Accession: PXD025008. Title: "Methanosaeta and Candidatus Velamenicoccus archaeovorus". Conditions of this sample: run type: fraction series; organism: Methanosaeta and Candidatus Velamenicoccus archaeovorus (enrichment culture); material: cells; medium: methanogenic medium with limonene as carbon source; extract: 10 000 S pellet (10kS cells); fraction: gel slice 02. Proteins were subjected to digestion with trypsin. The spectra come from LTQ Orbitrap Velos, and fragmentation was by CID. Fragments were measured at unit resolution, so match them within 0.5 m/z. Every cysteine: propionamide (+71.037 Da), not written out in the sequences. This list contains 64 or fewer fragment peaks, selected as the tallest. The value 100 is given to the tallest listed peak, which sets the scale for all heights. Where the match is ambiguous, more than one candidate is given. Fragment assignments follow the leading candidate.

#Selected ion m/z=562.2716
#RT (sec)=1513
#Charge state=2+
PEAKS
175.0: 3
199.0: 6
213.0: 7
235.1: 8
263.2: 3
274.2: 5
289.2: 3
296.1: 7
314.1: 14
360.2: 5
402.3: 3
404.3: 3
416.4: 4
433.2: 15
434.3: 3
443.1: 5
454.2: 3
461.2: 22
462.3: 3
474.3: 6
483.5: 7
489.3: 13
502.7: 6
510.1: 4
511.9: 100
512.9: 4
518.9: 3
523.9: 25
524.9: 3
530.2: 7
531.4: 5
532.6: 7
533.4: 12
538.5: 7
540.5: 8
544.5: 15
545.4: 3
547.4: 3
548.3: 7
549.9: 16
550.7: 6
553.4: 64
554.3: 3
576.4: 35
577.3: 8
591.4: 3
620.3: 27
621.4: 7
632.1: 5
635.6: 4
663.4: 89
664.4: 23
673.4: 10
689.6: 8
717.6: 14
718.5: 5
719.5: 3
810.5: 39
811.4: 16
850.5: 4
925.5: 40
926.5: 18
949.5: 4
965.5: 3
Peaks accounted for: 511.9: y9^2 | 663.4: y6 | 553.4: precursor-H2O^2 | 925.5: y8 | 810.5: y7 | 576.4: y5 | 664.4: y6 M+1 | 461.2: b4 | 926.5: y8 M+1 | 811.4: y7 M+1 | 433.2: a4 | 314.1: b3 | 489.3: y4 | 577.3: y5 M+1 | 296.1: b3-H2O | 530.2: b5-H2O | 548.3: b5 | 199.0: b2 | 443.1: b4-H2O | 274.2: y2 | 949.5: b9 | 850.5: b8 | 402.3: y3 | 175.0: y1 | 462.3: b4 M+1
Ranking:
- TPDFSSSQVR	very strong, 99%
PTMs: none
Molecular formula: C47H74N14O18
Theoretical neutral mass: 1122.5306 Da
Precursor mass error: -1.7 ppm
Bonds covered: 9 of 9
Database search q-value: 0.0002
Measured neutral mass: 1122.529 Da
Order taken from the database: none